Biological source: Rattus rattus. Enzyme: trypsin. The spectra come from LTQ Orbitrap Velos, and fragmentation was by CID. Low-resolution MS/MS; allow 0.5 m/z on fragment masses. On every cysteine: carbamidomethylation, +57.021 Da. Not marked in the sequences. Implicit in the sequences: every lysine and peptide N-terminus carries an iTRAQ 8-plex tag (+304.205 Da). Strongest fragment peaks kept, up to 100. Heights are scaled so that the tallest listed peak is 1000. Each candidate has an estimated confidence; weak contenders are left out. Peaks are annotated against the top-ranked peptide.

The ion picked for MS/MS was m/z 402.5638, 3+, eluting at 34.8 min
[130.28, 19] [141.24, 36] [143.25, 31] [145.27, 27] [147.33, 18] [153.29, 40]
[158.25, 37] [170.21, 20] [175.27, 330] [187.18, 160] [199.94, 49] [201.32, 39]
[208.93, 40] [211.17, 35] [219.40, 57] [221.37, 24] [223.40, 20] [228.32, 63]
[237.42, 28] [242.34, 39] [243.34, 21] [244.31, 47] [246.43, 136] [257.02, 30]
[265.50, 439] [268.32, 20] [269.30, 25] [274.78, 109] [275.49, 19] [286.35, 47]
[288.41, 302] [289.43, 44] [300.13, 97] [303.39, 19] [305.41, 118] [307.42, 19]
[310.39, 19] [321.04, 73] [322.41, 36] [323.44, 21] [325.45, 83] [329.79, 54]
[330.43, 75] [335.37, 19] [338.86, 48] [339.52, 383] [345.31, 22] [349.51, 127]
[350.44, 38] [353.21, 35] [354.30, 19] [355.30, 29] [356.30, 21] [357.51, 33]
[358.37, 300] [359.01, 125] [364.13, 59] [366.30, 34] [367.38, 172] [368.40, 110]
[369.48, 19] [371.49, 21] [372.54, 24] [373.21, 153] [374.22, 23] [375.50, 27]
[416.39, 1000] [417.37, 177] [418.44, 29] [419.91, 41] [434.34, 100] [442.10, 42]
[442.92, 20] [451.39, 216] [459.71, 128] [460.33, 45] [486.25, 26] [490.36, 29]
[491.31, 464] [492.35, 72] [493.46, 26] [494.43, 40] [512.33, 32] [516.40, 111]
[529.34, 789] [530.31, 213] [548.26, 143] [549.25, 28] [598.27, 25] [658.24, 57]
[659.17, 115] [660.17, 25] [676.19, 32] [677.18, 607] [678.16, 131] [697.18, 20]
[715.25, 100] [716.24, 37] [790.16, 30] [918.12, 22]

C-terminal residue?
Arginine, written R.

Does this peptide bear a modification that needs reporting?
Nope.

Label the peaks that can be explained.
175.27 y1, 288.41 y2, 416.39 y3, 529.34 y4, 265.50 y4^2, 715.25 y6, 358.37 y6^2, 434.34 b1, 491.31 b2, 246.43 b2^2, 548.26 b3, 274.78 b3^2, 677.18 b4, 339.52 b4^2, 459.71 b6^2, 516.40 b7^2, 417.37 y3 13C, 492.35 b2 13C, 549.25 b3 13C, 678.16 b4 13C, 716.24 y6 13C

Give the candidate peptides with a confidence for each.
#1 EGGELQLR 0.99

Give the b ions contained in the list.
b1, b2, b3, b4, b6 and b7.

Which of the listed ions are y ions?
y1, y2, y3, y4 and y6.

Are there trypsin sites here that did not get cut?
Zero missed sites.